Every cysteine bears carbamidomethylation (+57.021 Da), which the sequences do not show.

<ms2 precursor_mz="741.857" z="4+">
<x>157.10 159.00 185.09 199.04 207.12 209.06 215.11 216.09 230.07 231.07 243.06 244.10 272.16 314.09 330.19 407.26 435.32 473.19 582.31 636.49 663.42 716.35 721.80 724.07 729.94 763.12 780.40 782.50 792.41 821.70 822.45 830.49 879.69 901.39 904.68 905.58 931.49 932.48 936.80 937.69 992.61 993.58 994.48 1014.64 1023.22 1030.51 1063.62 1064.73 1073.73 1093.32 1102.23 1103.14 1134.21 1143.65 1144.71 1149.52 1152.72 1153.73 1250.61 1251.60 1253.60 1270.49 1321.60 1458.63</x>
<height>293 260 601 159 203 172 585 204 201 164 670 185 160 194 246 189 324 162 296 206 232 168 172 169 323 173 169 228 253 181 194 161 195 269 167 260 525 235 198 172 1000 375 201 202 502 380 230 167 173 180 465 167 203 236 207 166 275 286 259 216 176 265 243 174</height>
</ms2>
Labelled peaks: y4 at 435.32, y6 +NN at 663.42, y7 +E at 792.41, y8 +L at 905.58, y10 +ED at 1149.52, y11 +T at 1250.61, y12 +A at 1321.60, y13 +H at 1458.63, y13++ at 729.94, y19++ at 1023.22, y20++ +T at 1073.73, y20+++ at 716.35, y21++ +G at 1102.23, y22++ +T at 1152.72, b2 +LE at 243.06, b3 +S at 330.19, b20++ at 1030.51, y22-H2O++ at 1143.65, a2 at 215.11, y11 isotope at 1251.60
Ranked matches:
- LESPSFTGTGDTEIAHATEDLENNGSK[Label:13C(6)15N(2)]K[Label:13C(6)15N(2)]: 99%
Modifications: a heavy SILAC label on K27 and a heavy SILAC label on K28; Elemental formula: C111[13C]12H194N30[15N]4O50; Monoisotopic mass: 2963.3967 Da; Neutral mass: 2963.399 Da; Residues the ladder does not order: L1-E2, P4-F6, G10-A15, E19-D20, G25-K28

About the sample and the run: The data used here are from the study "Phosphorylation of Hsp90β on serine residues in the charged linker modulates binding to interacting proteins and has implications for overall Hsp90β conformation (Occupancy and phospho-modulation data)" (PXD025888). This one is from Homo sapiens. What were the spectra measured on? Orbitrap Fusion. MS2 resolution: low (0.5 m/z tolerance).